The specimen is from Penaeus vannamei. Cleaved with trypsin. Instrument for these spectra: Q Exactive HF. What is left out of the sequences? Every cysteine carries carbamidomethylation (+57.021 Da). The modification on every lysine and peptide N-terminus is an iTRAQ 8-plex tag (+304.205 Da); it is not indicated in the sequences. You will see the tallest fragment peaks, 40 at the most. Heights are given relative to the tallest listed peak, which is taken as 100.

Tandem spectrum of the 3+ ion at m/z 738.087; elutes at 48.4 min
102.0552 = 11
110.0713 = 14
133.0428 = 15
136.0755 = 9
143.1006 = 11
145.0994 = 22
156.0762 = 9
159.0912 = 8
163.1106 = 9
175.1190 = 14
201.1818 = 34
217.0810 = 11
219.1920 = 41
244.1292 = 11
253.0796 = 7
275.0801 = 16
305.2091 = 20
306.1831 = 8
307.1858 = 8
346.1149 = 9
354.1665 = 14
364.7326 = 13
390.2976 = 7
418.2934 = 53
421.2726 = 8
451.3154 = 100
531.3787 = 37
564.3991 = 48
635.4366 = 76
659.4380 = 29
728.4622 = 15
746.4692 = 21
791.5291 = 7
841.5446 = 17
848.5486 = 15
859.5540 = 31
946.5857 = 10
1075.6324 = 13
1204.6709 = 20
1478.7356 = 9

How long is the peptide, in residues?
The peptide has 15 residues.

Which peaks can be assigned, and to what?
- y1, 451.3154
- y2, 564.3991
- y3, 635.4366
- y5, 791.5291
- y6, 848.5486
- b1, 418.2934
- b2, 531.3787
- b3, 659.4380
- b4, 746.4692
- b5, 859.5540
- b6, 946.5857
- b7, 1075.6324
- b8, 1204.6709
- b11, 1478.7356
- b4-H2O, 728.4622
- b5-H2O, 841.5446
- a1, 390.2976
- int SE, 217.0810
- int CGG, 275.0801
- imm. E, 102.0552
- imm. C(cam), 133.0428
- whole tag, 305.2091

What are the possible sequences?
LIQSISEECGGVAIK
P(correct): 99%

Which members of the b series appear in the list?
b1, b2, b3, b4, b5, b6, b7, b8 and b11.

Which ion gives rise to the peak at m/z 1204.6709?
m/z 1204.6709 is identified as b8, representing the first 8 residues (LIQSISEE), charge 1+.

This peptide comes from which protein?
Vigilin (C7M84_016642, A0A3R7PAP7), residues 685 to 699.